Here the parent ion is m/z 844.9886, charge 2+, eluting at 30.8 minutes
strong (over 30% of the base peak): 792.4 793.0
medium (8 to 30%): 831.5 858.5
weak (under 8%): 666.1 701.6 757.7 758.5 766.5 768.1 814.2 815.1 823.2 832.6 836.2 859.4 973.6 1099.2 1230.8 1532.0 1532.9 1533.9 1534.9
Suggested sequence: (tmt)-EK(tmt)DTAVQGNIR
Reliability: 90%
Monoisotopic mass: 1687.9623 Da
Intensity explained: 15%
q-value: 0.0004
Source protein: Peflin (PEF1, Q9UBV8)
Ions assigned:
- y8, 858.5
- y9, 973.6
- y10^2, 666.1
- b3, 831.5
- b7, 1230.8
- b9^2, 701.6
- p-H2O^2, 836.2
- b3 M+1, 832.6
- y8 M+1, 859.4

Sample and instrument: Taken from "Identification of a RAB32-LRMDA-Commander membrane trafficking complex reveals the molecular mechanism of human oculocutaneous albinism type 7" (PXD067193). The biological material was derived from Homo sapiens. The protease here was trypsin. The technique used to fragment the peptides was CID. Fragment masses are of low resolution, good to about 0.5 m/z.